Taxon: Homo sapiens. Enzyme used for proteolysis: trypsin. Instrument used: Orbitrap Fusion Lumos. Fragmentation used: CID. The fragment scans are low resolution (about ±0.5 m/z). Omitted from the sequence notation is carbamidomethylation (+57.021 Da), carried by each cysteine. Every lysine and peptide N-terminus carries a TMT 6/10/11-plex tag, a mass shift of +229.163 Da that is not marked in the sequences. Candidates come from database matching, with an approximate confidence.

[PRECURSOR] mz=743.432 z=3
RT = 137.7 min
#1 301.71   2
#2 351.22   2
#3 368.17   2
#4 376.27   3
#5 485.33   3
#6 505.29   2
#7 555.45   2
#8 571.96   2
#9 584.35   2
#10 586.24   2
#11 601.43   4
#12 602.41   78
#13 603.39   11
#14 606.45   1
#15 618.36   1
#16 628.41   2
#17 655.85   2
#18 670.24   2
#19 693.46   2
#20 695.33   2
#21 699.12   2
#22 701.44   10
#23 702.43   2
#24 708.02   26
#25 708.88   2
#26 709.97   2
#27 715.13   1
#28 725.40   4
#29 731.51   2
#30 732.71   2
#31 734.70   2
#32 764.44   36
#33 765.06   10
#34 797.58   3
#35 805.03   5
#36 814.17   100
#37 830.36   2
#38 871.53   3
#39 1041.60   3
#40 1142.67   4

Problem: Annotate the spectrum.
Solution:
mz,ion
376.27,y1 +K
602.41,y3 +PE
701.44,y4 +V
871.53,y6 +GL
555.45,b3 +ILV
797.58,b5 +EL
1041.60,b7 +DE
1142.67,b8 +T
571.96,b8²⁺
708.02,b11²⁺ +SQG
764.44,b12²⁺ +L
814.17,b13²⁺ +V
805.03,b13-H2O²⁺
603.39,y3 isotope
702.43,y4 isotope

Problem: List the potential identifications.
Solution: ILVELDETSQGLVPEK
Estimated confidence: confident, 99%

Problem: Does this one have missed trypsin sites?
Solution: Missed cleavages: none.

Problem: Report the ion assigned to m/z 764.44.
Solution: The peak at m/z 764.44 is b12²⁺: the first 12 residues (ILVELDETSQGL), charge 2+.

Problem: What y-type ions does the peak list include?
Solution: y1, y3, y4 and y6.

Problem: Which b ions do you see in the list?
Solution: b3, b5, b7, b8, b11, b12 and b13.